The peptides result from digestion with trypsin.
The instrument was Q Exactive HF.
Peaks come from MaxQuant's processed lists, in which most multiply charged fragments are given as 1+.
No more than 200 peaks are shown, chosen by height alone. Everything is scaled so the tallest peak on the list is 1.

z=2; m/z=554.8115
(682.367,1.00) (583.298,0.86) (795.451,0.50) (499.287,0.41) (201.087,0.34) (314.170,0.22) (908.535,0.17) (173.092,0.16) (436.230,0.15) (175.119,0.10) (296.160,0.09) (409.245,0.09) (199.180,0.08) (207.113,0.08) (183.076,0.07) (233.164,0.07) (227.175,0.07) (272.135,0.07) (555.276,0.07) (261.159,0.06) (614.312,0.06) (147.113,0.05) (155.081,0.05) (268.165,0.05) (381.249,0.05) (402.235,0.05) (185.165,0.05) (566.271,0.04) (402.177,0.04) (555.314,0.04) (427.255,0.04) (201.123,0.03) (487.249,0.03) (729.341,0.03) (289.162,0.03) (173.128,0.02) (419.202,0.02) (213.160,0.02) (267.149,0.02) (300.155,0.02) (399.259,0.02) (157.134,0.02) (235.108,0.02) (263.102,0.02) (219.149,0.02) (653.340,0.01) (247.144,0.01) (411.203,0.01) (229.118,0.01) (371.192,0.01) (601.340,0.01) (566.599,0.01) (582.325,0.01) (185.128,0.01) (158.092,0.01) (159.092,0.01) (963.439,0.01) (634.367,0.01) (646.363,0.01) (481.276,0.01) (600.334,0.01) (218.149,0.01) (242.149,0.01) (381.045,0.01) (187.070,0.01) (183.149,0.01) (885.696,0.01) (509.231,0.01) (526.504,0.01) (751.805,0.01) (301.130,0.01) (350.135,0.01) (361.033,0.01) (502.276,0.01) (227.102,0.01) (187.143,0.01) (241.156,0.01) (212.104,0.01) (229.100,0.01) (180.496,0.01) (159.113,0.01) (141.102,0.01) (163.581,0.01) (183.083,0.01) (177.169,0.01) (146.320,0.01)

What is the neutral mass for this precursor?
1107.608 Da. Working: subtract the proton mass 1.00728 from the m/z, then multiply by 2.

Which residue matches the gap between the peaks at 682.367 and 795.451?
A difference of 113.084 is observed; it matches leucine or isoleucine (L/I), residue mass 113.084.

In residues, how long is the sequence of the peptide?
9 amino acid residues.

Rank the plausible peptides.
EALLVFFNR [99%]

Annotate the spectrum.
175.119 y1, 289.162 y2, 436.230 y3, 583.298 y4, 682.367 y5, 795.451 y6, 908.535 y7, 201.087 b2, 314.170 b3, 427.255 b4, 158.092 y1-17, 272.135 y2-17, 419.202 y3-17, 566.271 y4-17, 183.076 b2-18, 296.160 b3-18, 409.245 b4-18, 173.092 a2, 399.259 a4, 157.134 AL-28 internal, 185.128 AL internal, 185.165 LV-28 internal, 199.180 LL-28 internal, 213.160 LV internal, 219.149 VF-28 internal, 227.175 LL internal, 247.144 VF internal

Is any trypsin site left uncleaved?
Count: 0.

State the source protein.
SWI/SNF-related matrix-associated actin-dependent regulator of chromatin subfamily A-like protein 1 (Smarcal1, Q8BJL0), residues 654 to 662.

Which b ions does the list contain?
b2, b3 and b4.